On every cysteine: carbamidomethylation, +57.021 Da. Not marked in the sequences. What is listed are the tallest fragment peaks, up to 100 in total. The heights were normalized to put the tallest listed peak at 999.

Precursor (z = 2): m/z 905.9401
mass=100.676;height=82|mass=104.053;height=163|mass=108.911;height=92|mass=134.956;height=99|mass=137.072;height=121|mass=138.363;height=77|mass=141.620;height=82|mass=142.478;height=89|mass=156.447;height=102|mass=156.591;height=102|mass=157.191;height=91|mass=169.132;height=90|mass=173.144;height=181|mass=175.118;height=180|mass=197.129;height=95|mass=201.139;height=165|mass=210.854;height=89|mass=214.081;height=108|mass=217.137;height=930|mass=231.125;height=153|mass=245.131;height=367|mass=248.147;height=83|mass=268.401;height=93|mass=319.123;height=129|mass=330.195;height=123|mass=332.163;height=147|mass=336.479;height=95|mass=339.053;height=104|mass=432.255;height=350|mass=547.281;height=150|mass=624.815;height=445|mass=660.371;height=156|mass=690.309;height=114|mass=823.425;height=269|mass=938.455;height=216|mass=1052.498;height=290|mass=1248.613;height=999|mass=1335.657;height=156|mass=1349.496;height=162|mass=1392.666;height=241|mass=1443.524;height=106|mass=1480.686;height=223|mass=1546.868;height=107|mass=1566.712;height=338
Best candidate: MISSGSPVNDYIDSAVR - near certain, 99%
Bond coverage: 12 of 16
Observed mass: 1809.866 Da
Termini: one end was not made by the enzyme
Peak identities: 1248.613 (y11), 217.137 (a2), 624.815 (y11^2), 245.131 (b2), 432.255 (y4), 1566.712 (y15), 1052.498 (y9), 823.425 (y7), 1392.666 (y13), 938.455 (y8), 175.118 (y1), 104.053 (imm. M), 660.371 (y6), 1335.657 (y12), 547.281 (y5), 332.163 (b3), 319.123 (int(SSGS)), 197.129 (int(PV)), 169.132 (int(PV-CO))

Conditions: The biological material was derived from Physcomitrium patens. The sample: material: protonema; treatment: low light; mixed genotypes: wild type background (plastid roGFP2 sensor line) and gr1 knockout. Digestion enzyme: trypsin. Tandem mass spectra were obtained on Q Exactive by means of HCD fragmentation.